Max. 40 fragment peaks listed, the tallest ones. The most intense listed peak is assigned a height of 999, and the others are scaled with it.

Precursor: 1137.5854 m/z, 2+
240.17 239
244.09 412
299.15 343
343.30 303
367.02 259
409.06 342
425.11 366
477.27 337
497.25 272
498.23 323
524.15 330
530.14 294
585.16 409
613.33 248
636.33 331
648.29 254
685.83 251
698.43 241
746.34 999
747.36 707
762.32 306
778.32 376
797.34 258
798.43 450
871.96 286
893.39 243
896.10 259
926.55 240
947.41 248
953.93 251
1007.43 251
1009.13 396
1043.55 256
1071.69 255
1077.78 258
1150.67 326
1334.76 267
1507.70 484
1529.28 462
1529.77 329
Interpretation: KQADAVLSAALEAIMDAVASGDK (0.90)
Formula: C96H164N26O35S
Precursor mass error: -0.5 ppm
Matched intensity: 21%
Bonds covered: 5 of 22
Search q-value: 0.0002
Source protein: Bacterial nucleoid protein Hbs (Tery_1610, Q115D5)
Protein's organism: Trichodesmium erythraeum
Measured neutral mass: 2273.156 Da
Identified fragments:
m/z 240.17: b2-NH3
m/z 425.11: b4-H2O
m/z 477.27: y5
m/z 497.25: b5-NH3
m/z 613.33: b6
m/z 698.43: a7
m/z 762.32: y8
m/z 871.96: y18-H2O 2+
m/z 893.39: y9
m/z 1077.78: y11

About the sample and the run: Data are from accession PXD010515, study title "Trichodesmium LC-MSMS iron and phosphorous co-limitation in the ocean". Species of origin: Trichodesmium erythraeum IMS101. Experimental condition: strain: IMS101. Enzymatic digestion was performed using trypsin. Run on Orbitrap Fusion. Fragments were measured at unit resolution, so match them within 0.5 m/z.